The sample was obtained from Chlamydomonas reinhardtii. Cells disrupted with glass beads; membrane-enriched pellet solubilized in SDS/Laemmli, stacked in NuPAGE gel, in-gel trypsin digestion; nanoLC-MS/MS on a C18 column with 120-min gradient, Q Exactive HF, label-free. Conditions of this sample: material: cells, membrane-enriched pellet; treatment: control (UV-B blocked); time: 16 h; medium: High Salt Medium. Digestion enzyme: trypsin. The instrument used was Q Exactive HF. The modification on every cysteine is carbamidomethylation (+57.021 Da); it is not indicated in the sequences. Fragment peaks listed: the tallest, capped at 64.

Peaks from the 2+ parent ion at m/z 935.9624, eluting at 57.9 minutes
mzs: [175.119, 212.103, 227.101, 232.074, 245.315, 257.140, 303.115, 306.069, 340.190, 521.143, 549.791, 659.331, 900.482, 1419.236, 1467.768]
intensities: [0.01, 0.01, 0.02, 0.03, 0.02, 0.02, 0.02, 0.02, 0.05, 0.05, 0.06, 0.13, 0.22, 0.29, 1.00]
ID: ACATPELLDQLPCVQR
Probability correct: 90%
Runners-up: -
Formula: C78H131N23O26S2 | Matched intensity: 75% | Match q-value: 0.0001 | Protein match: ENTH domain-containing protein (CHLRE_09g393136v5, A0A2K3DEC1) | Protein positions: 187-202 | Measured neutral mass: 1869.910 Da | Residues whose order the peaks leave open: A1-C2, P5-D9, Q10-L11, P12-Q15
Marked peaks: 175.119: y1 | 232.074: b2 | 303.115: b3 | 340.190: internal-PEL | 659.331: y5 | 900.482: y7 | 1467.768: y12